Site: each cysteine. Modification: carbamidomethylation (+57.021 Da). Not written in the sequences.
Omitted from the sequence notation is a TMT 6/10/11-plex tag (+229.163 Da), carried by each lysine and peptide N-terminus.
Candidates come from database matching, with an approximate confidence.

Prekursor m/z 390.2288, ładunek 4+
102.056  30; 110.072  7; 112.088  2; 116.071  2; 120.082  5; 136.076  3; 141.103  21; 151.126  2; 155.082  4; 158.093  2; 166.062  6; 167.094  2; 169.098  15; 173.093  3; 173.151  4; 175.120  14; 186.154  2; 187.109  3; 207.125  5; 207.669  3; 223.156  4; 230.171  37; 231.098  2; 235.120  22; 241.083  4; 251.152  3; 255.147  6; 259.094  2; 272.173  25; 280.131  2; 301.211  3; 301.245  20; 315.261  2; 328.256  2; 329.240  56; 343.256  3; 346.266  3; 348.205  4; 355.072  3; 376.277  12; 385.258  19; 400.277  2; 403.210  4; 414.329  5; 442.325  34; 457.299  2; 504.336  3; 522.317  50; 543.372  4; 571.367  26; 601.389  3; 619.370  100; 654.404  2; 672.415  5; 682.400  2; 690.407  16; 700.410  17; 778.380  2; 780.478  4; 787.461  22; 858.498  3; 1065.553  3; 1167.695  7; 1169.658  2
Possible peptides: {"VIEEAPAPHIPR": "50%", "VLEEAPAPHIPR": "50%"}
I/L variants: identical fragment masses.
Neutral mass: 1556.886 Da
Interpreted peaks (first sequence): 102.056 imm(E), 110.072 imm(H), 112.088 imm(R-NH3), 141.103 int. AP-CO, 158.093 y_1-NH3, 169.098 int. AP, 175.120 y_1, 207.125 y_5 3+, 223.156 int. HI-CO, 230.171 whole tag, 231.098 int. EE-CO, 235.120 int. PH, 241.083 int. EE-H2O, 251.152 int. HI, 255.147 y_2-NH3, 259.094 int. EE, 272.173 y_2, 301.245 a_1, 329.240 b_1, 348.205 int. PHI, 385.258 y_3, 403.210 int. PAPH, 414.329 a_2, 442.325 b_2, 522.317 y_4, 543.372 a_3, 571.367 b_3, 619.370 y_5, 672.415 a_4, 682.400 b_4-H2O, 690.407 y_6, 700.410 b_4, 787.461 y_7, 858.498 y_8

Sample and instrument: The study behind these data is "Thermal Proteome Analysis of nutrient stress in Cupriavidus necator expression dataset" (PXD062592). The specimen is from Cupriavidus necator H16. Conditions of this sample: strain: H16; material: cells. The peptides result from digestion with trypsin. Instrument | Q Exactive. These are deconvoluted peaks, so an ion of higher charge, the precursor included, can appear at its 1+ m/z.